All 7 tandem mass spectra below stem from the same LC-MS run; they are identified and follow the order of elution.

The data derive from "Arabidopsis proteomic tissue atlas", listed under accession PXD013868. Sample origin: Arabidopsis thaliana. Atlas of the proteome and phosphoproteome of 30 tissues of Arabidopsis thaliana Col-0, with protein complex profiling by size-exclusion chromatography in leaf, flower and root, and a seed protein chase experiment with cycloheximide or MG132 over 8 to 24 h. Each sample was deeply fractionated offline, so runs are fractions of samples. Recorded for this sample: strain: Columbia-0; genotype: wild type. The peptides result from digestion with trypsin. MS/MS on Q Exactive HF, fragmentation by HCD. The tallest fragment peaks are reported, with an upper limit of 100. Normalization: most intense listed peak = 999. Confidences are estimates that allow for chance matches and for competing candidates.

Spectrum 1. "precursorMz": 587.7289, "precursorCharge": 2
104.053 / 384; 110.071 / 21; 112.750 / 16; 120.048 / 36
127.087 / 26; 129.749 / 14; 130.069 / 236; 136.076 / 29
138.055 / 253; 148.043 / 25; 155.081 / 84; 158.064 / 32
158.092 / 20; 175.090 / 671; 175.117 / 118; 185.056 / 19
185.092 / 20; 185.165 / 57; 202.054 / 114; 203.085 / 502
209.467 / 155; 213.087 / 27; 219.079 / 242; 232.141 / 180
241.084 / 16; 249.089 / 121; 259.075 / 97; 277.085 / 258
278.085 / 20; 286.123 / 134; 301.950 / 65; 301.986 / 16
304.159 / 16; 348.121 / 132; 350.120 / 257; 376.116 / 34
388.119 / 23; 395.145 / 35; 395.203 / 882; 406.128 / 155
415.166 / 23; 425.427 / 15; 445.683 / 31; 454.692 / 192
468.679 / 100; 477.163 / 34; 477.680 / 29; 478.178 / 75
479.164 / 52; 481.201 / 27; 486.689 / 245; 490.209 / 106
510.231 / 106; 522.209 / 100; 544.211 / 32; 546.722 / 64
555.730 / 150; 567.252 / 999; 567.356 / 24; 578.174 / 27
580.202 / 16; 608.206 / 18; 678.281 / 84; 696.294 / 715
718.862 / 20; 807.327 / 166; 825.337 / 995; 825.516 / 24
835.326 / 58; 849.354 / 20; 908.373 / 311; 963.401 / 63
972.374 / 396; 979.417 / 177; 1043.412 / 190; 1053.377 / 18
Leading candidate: MAM[Oxidation]EEGDYGR
Conf.: firm, 99%
Molecular formula: C46H71N13O19S2; Theoretical neutral mass: 1173.4431 Da; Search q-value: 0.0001; Residues the ladder does not order: none
Labelled peaks: 567.252 y5, 825.337 y7, 395.203 y3, 696.294 y6, 175.090 a2, 203.085 b2, 972.374 y8, 104.053 Imm-M, 908.373 y8-64, 277.085 internal M[Oxidation]E, 350.120 b3, 486.689 y8^2+, 219.079 internal AM[Oxidation], 454.692 y8-64^2+, 1043.412 y9, 232.141 y2, 979.417 y9-64, 807.327 y7-18, 406.128 internal M[Oxidation]EE, 555.730 prec-64^2+, 286.123 b3-64, 348.121 internal AM[Oxidation]E, 249.089 internal M[Oxidation]E-28, 175.117 y1, 510.231 y4, 490.209 y9-64^2+, 522.209 y9^2+, 259.075 internal M[Oxidation]E-18, 678.281 y6-18, 478.178 y8-17^2+, 479.164 b4, 477.163 internal AM[Oxidation]EE, 544.211 b5-64, 136.076 Imm-Y, 477.680 y8-18^2+, 415.166 b4-64, 388.119 internal M[Oxidation]EE-18, 158.092 y1-17, 608.206 b5

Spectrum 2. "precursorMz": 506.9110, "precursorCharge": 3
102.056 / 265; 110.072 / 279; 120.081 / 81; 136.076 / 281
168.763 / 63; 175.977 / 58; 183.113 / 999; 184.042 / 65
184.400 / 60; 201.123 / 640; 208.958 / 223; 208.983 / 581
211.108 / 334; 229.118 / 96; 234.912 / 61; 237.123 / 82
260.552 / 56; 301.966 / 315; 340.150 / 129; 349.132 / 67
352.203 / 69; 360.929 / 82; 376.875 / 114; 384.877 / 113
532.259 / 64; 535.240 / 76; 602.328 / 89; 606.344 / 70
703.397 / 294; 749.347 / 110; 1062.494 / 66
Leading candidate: EVEVEDDPTETKK
Conf.: good, 90%
Molecular formula: C63H103N15O28; Theoretical neutral mass: 1517.7097 Da; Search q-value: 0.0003; Residues the ladder does not order: E1-V2, E3-V4, E5-D7, T9-K13
Labelled peaks: 201.123 a2, 211.108 b2-18, 703.397 y6, 102.056 a1, 340.150 b3-18, 229.118 b2, 606.344 y5, 352.203 y6^2+, 1062.494 y9

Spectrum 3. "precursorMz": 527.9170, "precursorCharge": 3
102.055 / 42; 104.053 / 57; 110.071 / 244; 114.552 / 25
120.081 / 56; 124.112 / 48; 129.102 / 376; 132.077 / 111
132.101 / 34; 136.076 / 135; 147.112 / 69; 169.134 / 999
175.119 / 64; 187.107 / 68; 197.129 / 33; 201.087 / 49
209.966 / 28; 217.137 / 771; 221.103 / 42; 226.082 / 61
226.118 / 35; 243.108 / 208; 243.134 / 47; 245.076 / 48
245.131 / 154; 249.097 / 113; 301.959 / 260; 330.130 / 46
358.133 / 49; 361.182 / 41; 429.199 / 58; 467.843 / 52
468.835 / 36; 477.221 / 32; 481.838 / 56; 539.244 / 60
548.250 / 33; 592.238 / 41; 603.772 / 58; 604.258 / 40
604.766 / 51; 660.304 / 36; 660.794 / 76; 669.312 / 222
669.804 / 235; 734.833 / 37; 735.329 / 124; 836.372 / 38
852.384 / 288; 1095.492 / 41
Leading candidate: LMNQDKPQNHDEL
Conf.: good, 90%
Molecular formula: C65H104N20O24S; Theoretical neutral mass: 1580.7253 Da; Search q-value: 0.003; Residues the ladder does not order: N3-Q4, D5-K6, P7-E12
Labelled peaks: 217.137 a2, 852.384 y7, 110.071 Imm-H, 669.312 y11^2+, 245.131 b2, 660.794 y11-17^2+, 539.244 y9-18^2+, 603.772 y10-17^2+, 104.053 Imm-M, 358.133 internal NQD, 243.134 y2-18, 102.055 Imm-E, 1095.492 y9, 734.833 y12^2+, 660.304 y11-18^2+, 132.101 y1, 548.250 y9^2+, 477.221 internal PQNH

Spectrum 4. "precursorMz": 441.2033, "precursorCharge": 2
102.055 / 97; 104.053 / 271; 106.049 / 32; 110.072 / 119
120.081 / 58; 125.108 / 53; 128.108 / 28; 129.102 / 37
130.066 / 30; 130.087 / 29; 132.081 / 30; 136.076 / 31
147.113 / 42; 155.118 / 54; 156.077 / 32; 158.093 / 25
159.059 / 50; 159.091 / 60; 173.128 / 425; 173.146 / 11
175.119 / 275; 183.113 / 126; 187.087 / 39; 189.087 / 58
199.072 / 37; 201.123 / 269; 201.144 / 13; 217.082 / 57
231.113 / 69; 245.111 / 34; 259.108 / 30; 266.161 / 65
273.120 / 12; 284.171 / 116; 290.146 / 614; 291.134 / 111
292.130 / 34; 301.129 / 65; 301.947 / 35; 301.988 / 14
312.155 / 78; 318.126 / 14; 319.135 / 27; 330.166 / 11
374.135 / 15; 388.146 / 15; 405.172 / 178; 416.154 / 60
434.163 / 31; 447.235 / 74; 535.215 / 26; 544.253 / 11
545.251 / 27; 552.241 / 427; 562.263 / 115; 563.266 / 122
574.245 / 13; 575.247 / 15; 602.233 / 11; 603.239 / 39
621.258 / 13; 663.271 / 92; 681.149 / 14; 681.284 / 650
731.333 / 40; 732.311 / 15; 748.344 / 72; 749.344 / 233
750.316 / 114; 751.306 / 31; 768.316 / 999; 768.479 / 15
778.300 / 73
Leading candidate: LSEFDDR
Conf.: firm, 99%
Molecular formula: C37H56N10O15; Theoretical neutral mass: 880.3927 Da; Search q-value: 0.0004; Residues the ladder does not order: none
Labelled peaks: 768.316 y6, 681.284 y5, 290.146 y2, 552.241 y4, 173.128 a2, 175.119 y1, 201.123 b2, 405.172 y3, 183.113 b2-18, 102.055 Imm-E, 663.271 y5-18, 312.155 b3-18, 120.081 Imm-F, 189.087 internal SE-28, 217.082 internal SE, 199.072 internal SE-18, 535.215 y4-17, 158.093 y1-17, 388.146 y3-17, 574.245 b5-18, 273.120 y2-17, 330.166 b3

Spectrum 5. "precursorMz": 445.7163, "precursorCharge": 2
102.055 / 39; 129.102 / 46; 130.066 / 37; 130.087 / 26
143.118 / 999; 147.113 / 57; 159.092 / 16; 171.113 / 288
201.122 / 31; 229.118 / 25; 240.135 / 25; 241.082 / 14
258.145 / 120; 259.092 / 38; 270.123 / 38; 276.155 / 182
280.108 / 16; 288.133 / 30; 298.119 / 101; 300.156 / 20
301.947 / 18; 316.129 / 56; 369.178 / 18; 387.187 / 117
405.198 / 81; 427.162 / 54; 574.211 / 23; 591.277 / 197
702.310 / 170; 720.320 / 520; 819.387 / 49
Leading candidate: AVEWEEK
Conf.: firm, 99%
Molecular formula: C40H59N9O14; Theoretical neutral mass: 889.4181 Da; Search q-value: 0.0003; Protein: Cytochrome c-1 (CYTC-1, O23138); Residues the ladder does not order: none
Labelled peaks: 143.118 a2, 720.320 y5, 171.113 b2, 591.277 y4, 276.155 y2, 702.310 y5-18, 258.145 y2-18, 387.187 y3-18, 298.119 internal EW-18, 405.198 y3, 147.113 y1, 316.129 internal EW, 819.387 y6, 129.102 y1-18, 102.055 Imm-E, 259.092 internal EE, 201.122 internal VE-28, 288.133 internal EW-28, 130.087 y1-17, 229.118 internal VE, 574.211 internal EWEE, 300.156 b3, 159.092 Imm-W, 241.082 internal EE-18

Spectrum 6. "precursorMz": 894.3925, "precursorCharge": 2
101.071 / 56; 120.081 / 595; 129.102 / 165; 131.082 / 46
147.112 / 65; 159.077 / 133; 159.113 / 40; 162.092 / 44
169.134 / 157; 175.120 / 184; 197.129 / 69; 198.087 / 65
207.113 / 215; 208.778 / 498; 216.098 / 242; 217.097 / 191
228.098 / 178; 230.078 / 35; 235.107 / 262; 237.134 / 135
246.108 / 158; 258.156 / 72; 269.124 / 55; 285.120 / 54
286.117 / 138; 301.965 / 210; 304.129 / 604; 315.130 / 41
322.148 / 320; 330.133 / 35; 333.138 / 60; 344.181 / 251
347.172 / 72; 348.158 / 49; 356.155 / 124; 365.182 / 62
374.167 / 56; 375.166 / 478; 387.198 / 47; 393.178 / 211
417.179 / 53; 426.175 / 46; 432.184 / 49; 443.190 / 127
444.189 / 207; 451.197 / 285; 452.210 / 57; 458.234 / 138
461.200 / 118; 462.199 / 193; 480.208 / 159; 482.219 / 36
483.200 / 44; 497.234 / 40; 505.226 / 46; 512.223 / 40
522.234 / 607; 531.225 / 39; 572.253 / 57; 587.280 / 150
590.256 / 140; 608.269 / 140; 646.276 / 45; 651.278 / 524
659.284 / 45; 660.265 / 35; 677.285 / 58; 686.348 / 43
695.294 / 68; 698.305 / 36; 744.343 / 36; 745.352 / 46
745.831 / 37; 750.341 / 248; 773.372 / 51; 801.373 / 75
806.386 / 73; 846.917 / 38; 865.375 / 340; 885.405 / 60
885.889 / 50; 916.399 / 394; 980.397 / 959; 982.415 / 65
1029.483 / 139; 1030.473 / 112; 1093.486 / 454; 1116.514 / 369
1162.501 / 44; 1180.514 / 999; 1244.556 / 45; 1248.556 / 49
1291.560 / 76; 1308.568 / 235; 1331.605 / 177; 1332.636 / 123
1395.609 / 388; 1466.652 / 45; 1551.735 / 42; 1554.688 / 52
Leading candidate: FSSASQSIDDVEAEM[Oxidation]R
Conf.: firm, 99%
Molecular formula: C72H114N20O31S; Theoretical neutral mass: 1786.7680 Da; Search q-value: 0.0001; Residues the ladder does not order: F1-S2, S3-A4
Labelled peaks: 1180.514 y10, 980.397 y8, 522.234 y4, 304.129 b3-18, 120.081 Imm-F, 651.278 y5, 375.166 b4-18, 1093.486 y9, 916.399 y8-64, 1395.609 y12, 1116.514 y10-64, 865.375 y7, 322.148 y2, 451.197 y3, 235.107 b2, 750.341 y6, 216.098 internal SQ, 1308.568 y11, 207.113 a2, 393.178 b4, 462.199 b5-18, 217.097 b2-18, 175.120 y1, 228.098 internal SSA-18, 1331.605 y12-64, 480.208 b5, 246.108 internal SSA, 587.280 y5-64, 608.269 b6, 590.256 b6-18, 1029.483 y9-64, 458.234 y4-64, 159.077 internal SA, 1291.560 y11-17, 801.373 y7-64, 258.156 y2-64, 695.294 b7, 198.087 internal SQ-18, 365.182 a4, 333.138 internal SSAS, 677.285 b7-18, 374.167 internal SASQ, 101.071 Imm-Q, 885.889 prec-17^2+, 1248.556 b12-18, 387.198 y3-64, 131.082 internal SA-28, 646.276 y11-17^2+, 1162.501 y10-18, 686.348 y6-64, 698.305 y12^2+

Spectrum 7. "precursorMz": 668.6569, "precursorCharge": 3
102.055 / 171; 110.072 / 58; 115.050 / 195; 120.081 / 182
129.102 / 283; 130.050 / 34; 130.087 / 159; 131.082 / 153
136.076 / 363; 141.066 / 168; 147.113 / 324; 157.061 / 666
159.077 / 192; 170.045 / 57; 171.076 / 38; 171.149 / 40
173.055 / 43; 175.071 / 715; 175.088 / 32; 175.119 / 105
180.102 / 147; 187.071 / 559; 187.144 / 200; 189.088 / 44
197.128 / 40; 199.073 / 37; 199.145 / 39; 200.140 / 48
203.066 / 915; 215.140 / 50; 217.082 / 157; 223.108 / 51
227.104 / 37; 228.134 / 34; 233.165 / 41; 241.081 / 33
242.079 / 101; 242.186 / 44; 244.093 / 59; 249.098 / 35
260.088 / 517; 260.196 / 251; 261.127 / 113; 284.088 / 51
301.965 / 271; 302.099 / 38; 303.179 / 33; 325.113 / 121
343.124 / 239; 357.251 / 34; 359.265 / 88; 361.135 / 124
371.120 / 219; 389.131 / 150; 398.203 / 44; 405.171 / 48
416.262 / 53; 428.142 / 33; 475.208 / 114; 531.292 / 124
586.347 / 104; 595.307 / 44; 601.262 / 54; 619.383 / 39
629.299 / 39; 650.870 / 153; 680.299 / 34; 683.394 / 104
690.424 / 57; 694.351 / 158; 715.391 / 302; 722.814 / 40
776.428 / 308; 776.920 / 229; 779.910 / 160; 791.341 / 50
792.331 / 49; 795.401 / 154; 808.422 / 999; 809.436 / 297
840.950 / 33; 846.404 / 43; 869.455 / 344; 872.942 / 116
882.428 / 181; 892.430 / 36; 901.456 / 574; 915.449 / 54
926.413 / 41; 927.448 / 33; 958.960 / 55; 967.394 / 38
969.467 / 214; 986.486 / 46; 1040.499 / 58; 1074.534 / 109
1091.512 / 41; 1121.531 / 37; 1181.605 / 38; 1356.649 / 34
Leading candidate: SDGEGEEERPVEALM[Oxidation]VLK
Conf.: firm, 99%
Molecular formula: C83H138N22O33S; Theoretical neutral mass: 2002.9517 Da; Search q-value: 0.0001; Residues the ladder does not order: R9-E12, L14-M15
Labelled peaks: 808.422 y14^2+, 203.066 b2, 175.071 a2, 901.456 y16^2+, 187.071 internal GE, 260.088 b3, 869.455 y16-64^2+, 147.113 y1, 776.428 y14-64^2+, 715.391 y12^2+, 129.102 y1-18, 260.196 y2, 371.120 b4-18, 159.077 internal GE-28, 102.055 Imm-E, 779.910 y13^2+, 130.087 y1-17, 650.870 y11^2+, 389.131 b4, 361.135 a4, 872.942 y15^2+, 261.127 internal LM[Oxidation], 586.347 y10^2+, 683.394 y12-64^2+, 242.079 b3-18, 359.265 y3, 244.093 internal GEG, 690.424 y6, 958.960 y17^2+, 284.088 internal DGE-18, 242.186 y2-18, 173.055 internal DG, 197.128 internal PV, 619.383 y5, 302.099 internal DGE, 428.142 b5-18, 840.950 y15-64^2+
Another precursor seems to contribute: QHEGDLEASASSTYDLQR, 3+, precursor 669.64. Ions: 175.119 y1, 303.179 y2, 416.262 y3, 531.292 y4, 680.299 b6, 694.351 y5, 795.401 y6, 882.428 y7, 969.467 y8, 1040.499 y9